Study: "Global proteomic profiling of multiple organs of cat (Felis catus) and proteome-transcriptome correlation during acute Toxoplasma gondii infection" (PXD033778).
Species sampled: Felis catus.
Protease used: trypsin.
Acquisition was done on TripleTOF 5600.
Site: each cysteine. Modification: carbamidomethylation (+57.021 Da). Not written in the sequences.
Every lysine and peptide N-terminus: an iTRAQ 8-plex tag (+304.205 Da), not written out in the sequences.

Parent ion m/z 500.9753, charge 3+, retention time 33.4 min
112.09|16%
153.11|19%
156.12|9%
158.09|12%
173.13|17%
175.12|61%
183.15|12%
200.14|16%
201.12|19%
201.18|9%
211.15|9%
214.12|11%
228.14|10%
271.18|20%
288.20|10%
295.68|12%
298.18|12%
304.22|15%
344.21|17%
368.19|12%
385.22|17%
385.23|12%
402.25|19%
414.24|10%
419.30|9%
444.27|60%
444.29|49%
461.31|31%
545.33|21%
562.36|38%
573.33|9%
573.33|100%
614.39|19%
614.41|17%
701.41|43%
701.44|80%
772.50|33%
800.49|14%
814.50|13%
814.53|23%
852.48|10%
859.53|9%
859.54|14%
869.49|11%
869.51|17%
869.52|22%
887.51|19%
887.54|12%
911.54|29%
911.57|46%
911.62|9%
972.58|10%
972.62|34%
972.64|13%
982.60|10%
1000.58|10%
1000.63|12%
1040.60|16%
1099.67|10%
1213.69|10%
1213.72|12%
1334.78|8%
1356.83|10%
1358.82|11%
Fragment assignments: y1+ +R = 175.12, y2+ +L = 288.20, y3+ +N = 402.25, y5+ +LV = 614.39, y6+ +S = 701.44, y8+ +PL = 911.57, y9+ +E = 1040.60, b1+ +R = 461.31, b2++ +E = 295.68, b3++ +P = 344.21, b4+ +L = 800.49, b5+ +S = 887.51, b5++ = 444.27, b6+ +L = 1000.63, b7+ +V = 1099.67, b8+ +N = 1213.72, y1-NH3+ = 158.09, y2-NH3+ = 271.18, y3-NH3+ = 385.22, b2-NH3+ = 573.33, b5-H2O+ = 869.51, b6-H2O+ = 982.60, a2+ = 562.36, a4+ = 772.50, a5+ = 859.53, a6+ = 972.62, internal LS-CO = 173.13, internal NL-CO = 200.14, internal LS = 201.12, internal VN = 214.12, internal NL = 228.14, internal PLS = 298.18, R-NH3 immonium = 112.09
Sequences that fit:
  REPLSLVNLR | near certain
Modifications: only the fixed ones
Elemental formula: C59[13C]7H117N20[15N]O18
Calculated monoisotopic mass: 1499.9091 Da
Intensity explained: 64%
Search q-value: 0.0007
From protein: Serine/threonine-protein phosphatase PGAM5, mitochondrial (PGAM5, A0ABI8A2M5)
Organism: Felis catus
Measured neutral mass: 1499.904 Da
Residues whose order the peaks leave open: none